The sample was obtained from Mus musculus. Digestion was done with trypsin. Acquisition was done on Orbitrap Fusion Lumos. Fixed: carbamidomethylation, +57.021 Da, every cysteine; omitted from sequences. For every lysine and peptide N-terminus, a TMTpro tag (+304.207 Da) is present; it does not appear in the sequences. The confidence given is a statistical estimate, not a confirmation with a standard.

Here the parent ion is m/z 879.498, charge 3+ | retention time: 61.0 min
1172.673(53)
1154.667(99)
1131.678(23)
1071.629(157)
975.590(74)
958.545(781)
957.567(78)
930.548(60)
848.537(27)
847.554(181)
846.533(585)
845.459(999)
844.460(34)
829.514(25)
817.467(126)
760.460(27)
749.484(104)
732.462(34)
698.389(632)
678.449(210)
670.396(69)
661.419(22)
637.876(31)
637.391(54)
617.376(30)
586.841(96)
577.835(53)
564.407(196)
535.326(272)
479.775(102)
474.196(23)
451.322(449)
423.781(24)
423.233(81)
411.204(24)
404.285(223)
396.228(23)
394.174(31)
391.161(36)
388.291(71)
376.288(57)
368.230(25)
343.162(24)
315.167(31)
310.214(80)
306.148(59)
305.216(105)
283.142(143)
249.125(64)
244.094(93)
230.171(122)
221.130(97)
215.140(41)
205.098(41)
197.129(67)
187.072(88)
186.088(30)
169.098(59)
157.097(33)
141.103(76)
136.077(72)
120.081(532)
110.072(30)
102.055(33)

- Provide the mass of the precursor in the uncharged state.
  2635.472 Da, from (m/z − 1.00728) × 3.

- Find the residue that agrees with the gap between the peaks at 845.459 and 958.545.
  Taking the difference yields 113.086, in agreement with leucine or isoleucine (L/I), residue mass 113.084.

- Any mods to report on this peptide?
  Nope.

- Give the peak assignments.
  451.322: y1 | 564.407: y2 | 678.449: y3 | 749.484: y4 | 846.533: y5 | 975.590: y6 | 1131.678: y8 | 404.285: b1 | 535.326: b2 | 698.389: b3 | 845.459: b4 | 958.545: b5 | 1071.629: b6 | 1172.673: b7 | 661.419: y3-NH3 | 732.462: y4-NH3 | 829.514: y5-NH3 | 957.567: y6-H2O | 1154.667: b7-H2O | 376.288: a1 | 670.396: a3 | 817.467: a4 | 930.548: a5 | 141.103: int(PA-CO) | 157.097: int(GV) | 169.098: int(PA) | 186.088: int(AN) | 187.072: int(GE) | 197.129: int(IT-H2O) | 205.098: int(FG) | 215.140: int(IT) | 221.130: int(TF-CO) | 244.094: int(GEG) | 249.125: int(TF) | 283.142: int(PAN) | 306.148: int(TFG) | 343.162: int(GEGV) | 391.161: int(FGEG) | 396.228: int(PANL) | 102.055: imm(E) | 120.081: imm(F) | 136.077: imm(Y) | 305.216: whole tag

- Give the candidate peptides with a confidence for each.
  VMYFLITFGEGVEPANLK
Match confidence: 99%

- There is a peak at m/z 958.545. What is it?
  m/z 958.545 is assigned as b5, that is, the first 5 residues (VMYFL), charge 1+.

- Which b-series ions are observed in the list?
  b1, b2, b3, b4, b5, b6 and b7.

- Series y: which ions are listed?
  y1, y2, y3, y4, y5, y6 and y8.

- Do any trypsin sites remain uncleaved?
  Zero missed sites.